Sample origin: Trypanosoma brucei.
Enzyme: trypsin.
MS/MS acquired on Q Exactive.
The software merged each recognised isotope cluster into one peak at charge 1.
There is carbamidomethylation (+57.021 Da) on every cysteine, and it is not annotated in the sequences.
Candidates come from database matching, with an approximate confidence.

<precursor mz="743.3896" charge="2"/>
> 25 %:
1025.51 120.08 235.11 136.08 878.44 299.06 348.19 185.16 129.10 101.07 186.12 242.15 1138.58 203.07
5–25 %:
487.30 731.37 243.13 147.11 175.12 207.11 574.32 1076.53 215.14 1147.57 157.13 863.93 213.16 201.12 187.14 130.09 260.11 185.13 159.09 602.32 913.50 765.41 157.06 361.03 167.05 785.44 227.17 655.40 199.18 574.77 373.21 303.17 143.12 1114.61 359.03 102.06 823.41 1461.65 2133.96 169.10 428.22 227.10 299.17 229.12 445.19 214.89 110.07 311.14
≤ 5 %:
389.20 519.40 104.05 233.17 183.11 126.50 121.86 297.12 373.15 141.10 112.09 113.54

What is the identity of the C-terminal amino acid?
Arginine, symbol R.

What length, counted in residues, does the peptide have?
It has 13 residues.

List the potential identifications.
YAIIFFEN[Deamidated]AAAVR
Match confidence: 99%
Competing matches: none in contention

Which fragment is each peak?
[(175.12, "y1"), (487.30, "y5"), (602.32, "y6"), (731.37, "y7"), (878.44, "y8"), (1025.51, "y9"), (1138.58, "y10"), (235.11, "b2"), (348.19, "b3"), (207.11, "a2"), (157.13, "int AI-28"), (185.13, "int AI"), (199.18, "int II-28"), (227.17, "int II"), (242.15, "int AAV"), (102.06, "imm E"), (112.09, "imm R-17"), (120.08, "imm F"), (136.08, "imm Y")]

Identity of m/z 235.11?
The peak at m/z 235.11 is b2: the first 2 residues (YA), charge 1+.

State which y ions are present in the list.
y1, y5, y6, y7, y8, y9 and y10.